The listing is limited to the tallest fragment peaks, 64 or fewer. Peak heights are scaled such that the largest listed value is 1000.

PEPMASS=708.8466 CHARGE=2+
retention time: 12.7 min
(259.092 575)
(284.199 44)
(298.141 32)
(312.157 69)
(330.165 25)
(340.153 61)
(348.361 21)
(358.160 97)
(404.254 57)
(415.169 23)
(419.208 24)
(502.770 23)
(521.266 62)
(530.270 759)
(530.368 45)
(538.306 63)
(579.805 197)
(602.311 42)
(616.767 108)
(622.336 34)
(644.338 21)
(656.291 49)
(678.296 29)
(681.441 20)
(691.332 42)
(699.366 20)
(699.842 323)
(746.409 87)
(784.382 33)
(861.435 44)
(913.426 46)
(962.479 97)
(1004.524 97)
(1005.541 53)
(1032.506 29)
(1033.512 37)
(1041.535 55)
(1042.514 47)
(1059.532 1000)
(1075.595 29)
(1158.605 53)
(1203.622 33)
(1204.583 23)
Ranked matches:
#1 EEVPTDNLDKEK [0.99]
PTMs: none; Formula: C59H97N15O25; Calculated mass: 1415.6780 Da; Explained intensity: 78%; Bonds covered: 6 of 11; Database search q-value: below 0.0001; Protein match: Elongation factor Ts (tsf, Q1D1I0)
Assignments: 404.254 y3; 746.409 y6; 861.435 y7; 962.479 y8; 1059.532 y9; 530.270 y9++; 1158.605 y10; 579.805 y10++; 259.092 b2; 358.160 b3; 1041.535 y9-H2O; 1042.514 y9-NH3; 521.266 y9-H2O++; 340.153 b3-H2O; 330.165 a3; 699.842 p-H2O++; 656.291 PTDNLD internal

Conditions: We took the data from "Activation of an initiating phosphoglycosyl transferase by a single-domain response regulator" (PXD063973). Sample origin: Myxococcus xanthus DK 1622. Experimental condition: strain: DK1622 background; material: cells. Enzyme used for proteolysis: trypsin. The peptide ions were fragmented by HCD; the mass spectrometer was Orbitrap Exploris 480.